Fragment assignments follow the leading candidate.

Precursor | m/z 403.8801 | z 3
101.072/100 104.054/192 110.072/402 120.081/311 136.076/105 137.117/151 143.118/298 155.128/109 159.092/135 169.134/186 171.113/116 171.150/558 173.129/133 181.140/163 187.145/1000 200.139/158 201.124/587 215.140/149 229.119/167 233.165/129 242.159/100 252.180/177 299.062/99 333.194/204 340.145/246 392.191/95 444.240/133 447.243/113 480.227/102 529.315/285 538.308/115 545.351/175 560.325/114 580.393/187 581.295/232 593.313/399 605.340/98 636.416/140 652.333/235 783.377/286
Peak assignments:
155.128	y1
242.159	y2
444.240	y4
581.295	y5
652.333	y6
783.377	y7
392.191	y7++
137.117	y1-H2O
171.150	a2
340.145	MAH internal
104.054	M immonium
110.072	H immonium
Putative IDs:
1. VVDLMAHMASK[+8.0142]: 0.99
Mods: a heavy SILAC label on K11
Elemental formula: C45[13C]6H88N12[15N]2O15S2
Monoisotopic mass: 1208.6137 Da
Mass error: +3.9 ppm
Explained intensity: 32%
Bonds covered: 6 of 10
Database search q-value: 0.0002
Source protein: Glyceraldehyde-3-phosphate dehydrogenase (GAPDH, P04406)
Position in protein: 324-334
Taxon: Homo sapiens

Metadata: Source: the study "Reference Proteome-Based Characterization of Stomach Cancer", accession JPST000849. The material is from Homo sapiens. Conditions of this sample: strain: SNU-16; material: cells; health: stomach cancer; fraction: fraction 6. Digestion: trypsin. MS/MS on Q Exactive, fragmentation by HCD.